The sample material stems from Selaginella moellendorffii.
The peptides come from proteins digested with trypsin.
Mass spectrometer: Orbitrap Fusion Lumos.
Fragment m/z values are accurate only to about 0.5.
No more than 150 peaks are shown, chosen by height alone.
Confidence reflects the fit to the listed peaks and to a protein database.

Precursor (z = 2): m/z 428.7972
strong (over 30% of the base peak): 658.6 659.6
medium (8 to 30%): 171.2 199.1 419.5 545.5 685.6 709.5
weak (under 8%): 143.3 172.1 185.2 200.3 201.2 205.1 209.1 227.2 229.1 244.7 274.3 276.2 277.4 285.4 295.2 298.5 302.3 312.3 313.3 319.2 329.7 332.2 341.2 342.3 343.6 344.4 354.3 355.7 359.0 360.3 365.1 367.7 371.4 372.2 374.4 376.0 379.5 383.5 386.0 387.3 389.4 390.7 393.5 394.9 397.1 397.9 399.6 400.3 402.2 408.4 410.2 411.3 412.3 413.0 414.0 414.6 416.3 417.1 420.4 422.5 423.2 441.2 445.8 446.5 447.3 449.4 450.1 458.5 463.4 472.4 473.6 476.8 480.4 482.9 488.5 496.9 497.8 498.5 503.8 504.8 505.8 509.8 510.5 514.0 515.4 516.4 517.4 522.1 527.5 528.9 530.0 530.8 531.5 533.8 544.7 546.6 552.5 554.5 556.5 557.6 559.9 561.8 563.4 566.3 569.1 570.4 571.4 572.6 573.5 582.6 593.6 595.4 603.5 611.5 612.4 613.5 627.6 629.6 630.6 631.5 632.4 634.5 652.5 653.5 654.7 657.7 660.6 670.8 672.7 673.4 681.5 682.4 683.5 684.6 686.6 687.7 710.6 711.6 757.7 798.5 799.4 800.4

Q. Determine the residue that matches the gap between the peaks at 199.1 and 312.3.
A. Here the gap is 113.2, a match for leucine or isoleucine (L/I) with its residue mass of 113.1.

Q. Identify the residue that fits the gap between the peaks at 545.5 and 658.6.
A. gap=113.1; residue=leucine or isoleucine (L/I); residue mass=113.1

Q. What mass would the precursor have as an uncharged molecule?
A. 855.580 Da, which is the difference m/z − 1.00728 multiplied by 2.

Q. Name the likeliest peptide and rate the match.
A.
1. VVLVSLVK (0.99)

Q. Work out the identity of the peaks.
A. y(6) at 658.6, y(6) 13C at 659.6, b(2) at 199.1, precursor-H2O++ at 419.5, a(2) at 171.2, y(5) at 545.5, b(4) at 411.3, y(4) at 446.5, b(3) at 312.3, y(5) 13C at 546.6, y(7) at 757.7, y(4) 13C at 447.3

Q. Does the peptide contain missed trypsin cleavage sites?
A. No, none.

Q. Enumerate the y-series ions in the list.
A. y4, y5, y6 and y7.

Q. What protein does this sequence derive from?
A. TauD/TfdA-like domain-containing protein (SELMODRAFT_66708, D8R395), residues 252 to 259.

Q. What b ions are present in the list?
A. b2, b3 and b4.